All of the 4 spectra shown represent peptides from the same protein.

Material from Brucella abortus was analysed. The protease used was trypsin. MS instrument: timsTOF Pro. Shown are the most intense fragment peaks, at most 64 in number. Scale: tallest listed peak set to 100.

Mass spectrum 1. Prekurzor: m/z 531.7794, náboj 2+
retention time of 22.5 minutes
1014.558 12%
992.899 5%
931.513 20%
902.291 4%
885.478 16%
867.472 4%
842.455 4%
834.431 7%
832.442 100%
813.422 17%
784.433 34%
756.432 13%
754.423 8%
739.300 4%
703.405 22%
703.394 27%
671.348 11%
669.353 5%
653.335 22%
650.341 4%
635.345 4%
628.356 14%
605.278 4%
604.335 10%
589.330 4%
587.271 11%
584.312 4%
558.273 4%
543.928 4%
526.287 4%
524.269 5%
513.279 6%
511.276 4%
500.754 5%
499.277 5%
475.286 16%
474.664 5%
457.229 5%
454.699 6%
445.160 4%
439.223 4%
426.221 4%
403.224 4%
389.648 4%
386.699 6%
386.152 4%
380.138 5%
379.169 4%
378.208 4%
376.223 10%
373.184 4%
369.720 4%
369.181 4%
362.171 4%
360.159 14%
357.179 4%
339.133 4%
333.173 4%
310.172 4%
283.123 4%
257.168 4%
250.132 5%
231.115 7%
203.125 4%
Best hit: MVEVEVTGAK [confident, 99%]
Fragment assignments: 203.125 a2 | 231.115 b2 | 360.159 b3 | 376.223 y4 | 457.229 internal-VEVE | 475.286 y5 | 604.335 y6 | 703.394 y7 | 832.442 y8 | 931.513 y9

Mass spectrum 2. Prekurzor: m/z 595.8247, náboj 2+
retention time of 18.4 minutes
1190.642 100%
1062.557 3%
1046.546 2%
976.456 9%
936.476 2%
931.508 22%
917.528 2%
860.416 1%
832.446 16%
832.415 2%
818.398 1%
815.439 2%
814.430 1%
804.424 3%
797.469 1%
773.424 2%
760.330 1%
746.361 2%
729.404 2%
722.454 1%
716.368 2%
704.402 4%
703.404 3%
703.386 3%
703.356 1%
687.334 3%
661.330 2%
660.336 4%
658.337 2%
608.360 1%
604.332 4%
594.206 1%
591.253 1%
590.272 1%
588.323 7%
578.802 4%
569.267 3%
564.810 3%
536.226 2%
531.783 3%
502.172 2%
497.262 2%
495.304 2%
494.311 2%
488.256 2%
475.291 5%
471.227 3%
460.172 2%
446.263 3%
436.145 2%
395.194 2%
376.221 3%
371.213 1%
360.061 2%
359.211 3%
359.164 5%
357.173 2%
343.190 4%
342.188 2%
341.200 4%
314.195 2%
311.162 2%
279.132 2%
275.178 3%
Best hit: KMVEVEVTGAK [confident, 99%]
Fragment assignments: 341.200 b3-H2O | 342.188 b3-NH3 | 359.211 b3 | 376.221 y4 | 471.227 b4-NH3 | 475.291 y5 | 488.256 b4 | 531.783 y10^2 | 604.332 y6 | 703.404 y7 | 716.368 b6 | 814.430 y8-H2O | 815.439 b7 | 832.446 y8 | 931.508 y9 | 1062.557 y10

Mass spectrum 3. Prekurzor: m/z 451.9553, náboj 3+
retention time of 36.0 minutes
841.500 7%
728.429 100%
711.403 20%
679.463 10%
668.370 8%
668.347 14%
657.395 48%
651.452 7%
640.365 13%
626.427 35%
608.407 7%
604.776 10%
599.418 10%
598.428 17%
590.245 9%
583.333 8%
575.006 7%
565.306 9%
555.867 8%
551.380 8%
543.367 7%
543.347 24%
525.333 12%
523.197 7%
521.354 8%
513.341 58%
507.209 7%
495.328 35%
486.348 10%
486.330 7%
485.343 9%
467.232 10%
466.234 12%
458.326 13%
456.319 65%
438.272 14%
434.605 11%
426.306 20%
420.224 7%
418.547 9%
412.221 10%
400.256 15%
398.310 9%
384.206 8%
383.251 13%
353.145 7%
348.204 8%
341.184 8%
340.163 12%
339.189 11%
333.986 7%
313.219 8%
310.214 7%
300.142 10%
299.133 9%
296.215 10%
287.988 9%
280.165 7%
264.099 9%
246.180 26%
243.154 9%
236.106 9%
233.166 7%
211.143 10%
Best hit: KIALSIANSPLVK [confident, 99%]
Fragment assignments: 211.143 internal-PL | 246.180 y2 | 299.133 internal-NSP | 310.214 internal-PLV | 313.219 b3 | 398.310 a4 | 412.221 internal-NSPL | 426.306 b4 | 456.319 y4 | 485.343 a5 | 495.328 b5-H2O | 513.341 b5 | 525.333 y5-H2O | 543.347 y5 | 598.428 a6 | 608.407 b6-H2O | 626.427 b6 | 640.365 y6-NH3 | 657.395 y6 | 679.463 b7-H2O | 711.403 y7-NH3 | 728.429 y7 | 841.500 y8

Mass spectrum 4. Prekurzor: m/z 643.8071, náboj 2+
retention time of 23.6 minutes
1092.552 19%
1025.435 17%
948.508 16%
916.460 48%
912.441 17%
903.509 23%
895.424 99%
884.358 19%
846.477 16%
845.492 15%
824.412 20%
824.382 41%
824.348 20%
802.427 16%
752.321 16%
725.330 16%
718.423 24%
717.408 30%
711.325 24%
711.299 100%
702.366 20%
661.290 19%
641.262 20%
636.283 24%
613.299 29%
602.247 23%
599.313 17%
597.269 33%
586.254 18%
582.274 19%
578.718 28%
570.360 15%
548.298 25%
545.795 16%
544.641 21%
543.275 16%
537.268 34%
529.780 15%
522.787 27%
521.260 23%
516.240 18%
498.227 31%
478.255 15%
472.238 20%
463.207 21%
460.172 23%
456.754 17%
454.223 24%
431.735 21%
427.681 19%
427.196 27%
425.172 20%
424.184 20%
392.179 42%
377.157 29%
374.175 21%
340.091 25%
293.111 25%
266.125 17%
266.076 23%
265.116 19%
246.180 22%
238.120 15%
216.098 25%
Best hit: EYVAINGDYRS [confident, 99%]
Fragment assignments: 265.116 a2 | 293.111 b2 | 392.179 b3 | 582.274 b10-H2O^2 | 711.299 y6 | 824.382 y7 | 895.424 y8

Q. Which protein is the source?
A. Arginine biosynthesis bifunctional protein ArgJ (argJ, Q57AV8).

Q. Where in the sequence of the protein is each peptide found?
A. KMVEVEVTGAK (289-299), MVEVEVTGAK (290-299), KIALSIANSPLVK (306-318), EYVAINGDYRS (403-413).

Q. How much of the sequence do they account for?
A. The coverage comes to 35 of 413 residues, or 8%.